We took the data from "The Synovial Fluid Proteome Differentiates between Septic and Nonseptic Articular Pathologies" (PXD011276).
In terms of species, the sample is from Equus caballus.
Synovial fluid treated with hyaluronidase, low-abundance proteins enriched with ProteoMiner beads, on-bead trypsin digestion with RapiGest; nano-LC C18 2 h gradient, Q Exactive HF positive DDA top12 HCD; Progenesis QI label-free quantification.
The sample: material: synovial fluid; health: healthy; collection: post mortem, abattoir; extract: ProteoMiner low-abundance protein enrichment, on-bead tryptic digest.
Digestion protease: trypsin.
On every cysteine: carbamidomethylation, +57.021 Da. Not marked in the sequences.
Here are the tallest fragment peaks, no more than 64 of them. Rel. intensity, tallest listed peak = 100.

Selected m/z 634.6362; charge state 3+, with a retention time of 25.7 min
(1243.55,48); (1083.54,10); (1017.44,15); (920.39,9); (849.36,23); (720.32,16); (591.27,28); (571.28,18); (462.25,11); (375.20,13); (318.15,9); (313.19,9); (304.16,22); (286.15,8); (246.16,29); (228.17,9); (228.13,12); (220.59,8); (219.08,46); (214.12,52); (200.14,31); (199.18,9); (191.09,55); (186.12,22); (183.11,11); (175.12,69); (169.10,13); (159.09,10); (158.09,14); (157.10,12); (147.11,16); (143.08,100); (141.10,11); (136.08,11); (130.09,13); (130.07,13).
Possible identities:
* SMVNVKPEPAEESEEAR, 0.99
Modifications: none; Chemical formula: C78H128N22O31S; Calculated monoisotopic mass: 1900.8837 Da; Error: +1.6 ppm; Matched intensity: 61%; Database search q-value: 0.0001; Precursor neutral mass: 1900.887 Da; Residues the ladder does not order: S1-M2, N4-K6, P7-E8, S13-E14
Marked peaks:
141.10	int. PA-CO
158.09	y1-NH3
169.10	int. PA
175.12	y1
186.12	int. VN-CO
191.09	a2
214.12	int. VN
219.08	b2
228.17	int. VK
246.16	y2
313.19	int. VNV
318.15	b3
375.20	y3
591.27	y5
720.32	y6
849.36	y7
920.39	y8
1017.44	y9
1243.55	y11